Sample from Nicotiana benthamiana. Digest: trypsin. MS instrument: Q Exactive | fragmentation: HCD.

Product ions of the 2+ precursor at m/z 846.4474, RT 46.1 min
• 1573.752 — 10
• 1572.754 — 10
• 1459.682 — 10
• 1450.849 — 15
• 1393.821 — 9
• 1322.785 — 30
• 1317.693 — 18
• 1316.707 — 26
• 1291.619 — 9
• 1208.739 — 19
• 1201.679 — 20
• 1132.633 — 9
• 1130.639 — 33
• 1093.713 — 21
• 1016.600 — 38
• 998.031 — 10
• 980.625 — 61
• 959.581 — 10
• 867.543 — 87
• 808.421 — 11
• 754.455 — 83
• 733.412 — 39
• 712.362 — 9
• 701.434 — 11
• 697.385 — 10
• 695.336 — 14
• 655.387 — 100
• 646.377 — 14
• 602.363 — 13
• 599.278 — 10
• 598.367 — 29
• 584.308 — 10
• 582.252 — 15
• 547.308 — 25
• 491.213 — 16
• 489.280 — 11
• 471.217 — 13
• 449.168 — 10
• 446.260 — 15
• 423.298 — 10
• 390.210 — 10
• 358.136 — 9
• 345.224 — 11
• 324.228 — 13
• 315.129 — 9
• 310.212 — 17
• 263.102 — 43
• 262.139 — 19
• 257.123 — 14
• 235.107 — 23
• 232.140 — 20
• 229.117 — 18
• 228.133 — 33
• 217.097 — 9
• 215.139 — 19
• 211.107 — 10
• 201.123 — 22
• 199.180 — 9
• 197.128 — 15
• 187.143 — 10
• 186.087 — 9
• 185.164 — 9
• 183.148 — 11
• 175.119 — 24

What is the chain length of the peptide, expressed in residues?
16 amino acid residues.

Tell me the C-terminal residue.
Lysine, K.

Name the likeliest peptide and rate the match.
FDIDANGILSVTAIDK
Certainty: 0.99

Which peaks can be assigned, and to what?
262.139 is y2, 446.260 is y4, 547.308 is y5, 646.377 is y6, 733.412 is y7, 959.581 is y9, 1016.600 is y10, 1130.639 is y11, 1201.679 is y12, 1316.707 is y13, 263.102 is b2, 491.213 is b4, 235.107 is a2, 358.136 is internal-DANG

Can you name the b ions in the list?
b2 and b4.

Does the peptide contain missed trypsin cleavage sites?
None were missed.

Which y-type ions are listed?
y2, y4, y5, y6, y7, y9, y10, y11, y12 and y13.

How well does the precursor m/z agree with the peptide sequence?
We calculate m/z 846.4462, so the error is +1.5 ppm.